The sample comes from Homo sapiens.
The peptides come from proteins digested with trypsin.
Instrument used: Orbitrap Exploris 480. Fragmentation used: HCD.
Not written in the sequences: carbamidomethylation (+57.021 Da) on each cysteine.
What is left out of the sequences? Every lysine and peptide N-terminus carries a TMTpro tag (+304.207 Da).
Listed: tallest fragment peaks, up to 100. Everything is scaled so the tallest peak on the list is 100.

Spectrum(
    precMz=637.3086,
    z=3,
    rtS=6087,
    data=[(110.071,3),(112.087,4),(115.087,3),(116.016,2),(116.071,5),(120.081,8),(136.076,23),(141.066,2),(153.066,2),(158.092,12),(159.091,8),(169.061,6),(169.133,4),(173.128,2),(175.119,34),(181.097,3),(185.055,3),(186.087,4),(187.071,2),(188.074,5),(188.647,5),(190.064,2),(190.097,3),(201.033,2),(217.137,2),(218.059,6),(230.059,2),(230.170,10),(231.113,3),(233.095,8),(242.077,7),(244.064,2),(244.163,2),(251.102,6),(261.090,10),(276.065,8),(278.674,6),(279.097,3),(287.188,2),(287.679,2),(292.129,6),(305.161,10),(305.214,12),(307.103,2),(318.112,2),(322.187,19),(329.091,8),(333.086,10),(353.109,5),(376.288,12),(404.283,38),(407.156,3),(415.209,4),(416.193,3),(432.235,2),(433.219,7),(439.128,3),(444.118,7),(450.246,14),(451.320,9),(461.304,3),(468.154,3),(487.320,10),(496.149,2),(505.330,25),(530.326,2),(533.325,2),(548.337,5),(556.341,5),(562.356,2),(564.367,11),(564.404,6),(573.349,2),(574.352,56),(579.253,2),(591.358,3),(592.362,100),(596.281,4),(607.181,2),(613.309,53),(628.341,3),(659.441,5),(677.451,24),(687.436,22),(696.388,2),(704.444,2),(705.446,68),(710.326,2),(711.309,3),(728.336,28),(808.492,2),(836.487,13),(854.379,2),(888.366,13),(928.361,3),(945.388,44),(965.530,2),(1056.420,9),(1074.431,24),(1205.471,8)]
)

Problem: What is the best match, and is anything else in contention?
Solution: VTSLMEGCDYQFR (0.99)

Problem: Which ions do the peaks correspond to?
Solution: 592.36 -> b(3) | 705.45 -> b(4) | 574.35 -> b(3)-H2O | 613.31 -> y(4) | 945.39 -> y(7) | 404.28 -> b(1) | 175.12 -> y(1) | 728.34 -> y(5) | 505.33 -> b(2) | 1074.43 -> y(8) | 677.45 -> a(4) | 136.08 -> imm(Y) | 687.44 -> b(4)-H2O | 322.19 -> y(2) | 450.25 -> y(3) | 888.37 -> y(6) | 836.49 -> b(5) | 376.29 -> a(1) | 158.09 -> y(1)-NH3 | 305.21 -> whole tag | 564.37 -> a(3) | 261.09 -> ME internal | 333.09 -> GCD internal | 305.16 -> y(2)-NH3 | 487.32 -> b(2)-H2O | 1056.42 -> y(8)-H2O | 276.07 -> CD internal | 1205.47 -> y(9) | 233.10 -> ME-CO internal | 120.08 -> imm(F) | 433.22 -> y(3)-NH3 | 292.13 -> YQ internal | 169.06 -> EG-H2O internal | 251.10 -> DY-CO internal | 218.06 -> GC internal | 112.09 -> imm(R-NH3) | 596.28 -> y(4)-NH3 | 928.36 -> y(7)-NH3 | 279.10 -> DY internal | 439.13 -> CDY internal | 711.31 -> y(5)-NH3 | 407.16 -> DYQ internal | 965.53 -> b(6) | 318.11 -> MEG internal | 190.06 -> GC-CO internal | 496.15 -> GCDY internal | 808.49 -> a(5) | 432.24 -> y(3)-H2O | 710.33 -> y(5)-H2O | 187.07 -> EG internal